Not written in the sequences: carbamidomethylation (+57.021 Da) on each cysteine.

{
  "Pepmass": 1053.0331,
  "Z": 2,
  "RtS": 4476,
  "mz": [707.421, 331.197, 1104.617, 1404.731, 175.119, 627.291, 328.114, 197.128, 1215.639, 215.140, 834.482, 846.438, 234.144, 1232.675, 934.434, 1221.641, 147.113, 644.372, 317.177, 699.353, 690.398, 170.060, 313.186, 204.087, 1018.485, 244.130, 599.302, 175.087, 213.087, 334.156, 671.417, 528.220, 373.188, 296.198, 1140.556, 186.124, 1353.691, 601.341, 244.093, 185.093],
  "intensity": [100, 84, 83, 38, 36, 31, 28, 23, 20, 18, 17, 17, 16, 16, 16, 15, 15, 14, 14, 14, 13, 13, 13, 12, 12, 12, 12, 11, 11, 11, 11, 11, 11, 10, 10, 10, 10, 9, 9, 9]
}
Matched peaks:
y3 331.197
int(PDD) 328.114
b2-H2O 197.128
b2 215.140
y7 834.482
y2 234.144
y10 1221.641
y1 147.113
y3-H2O 313.186
int(TAA) 244.130
y6 671.417
b3-H2O 296.198
Proposed sequence: LTVPDDTAANCLYLNIPSK
Match confidence: strong, 90%
Could also be: none
Modifications: only the fixed ones
Monoisotopic mass: 2104.0511 Da
Explained intensity: 31%
Bond coverage: 7 of 18
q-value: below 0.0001
Observed mass: 2104.052 Da

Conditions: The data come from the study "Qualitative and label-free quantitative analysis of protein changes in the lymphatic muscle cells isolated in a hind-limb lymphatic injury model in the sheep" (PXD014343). The sample under study is from Ovis aries. Experimental condition: material: primary lymphatic muscle cells (cultured); medium: DMEM high glucose with 10% fetal bovine serum; pooling: cells pooled from three sheep by leg of origin. Protease for the digest: trypsin. Data were collected on Q Exactive.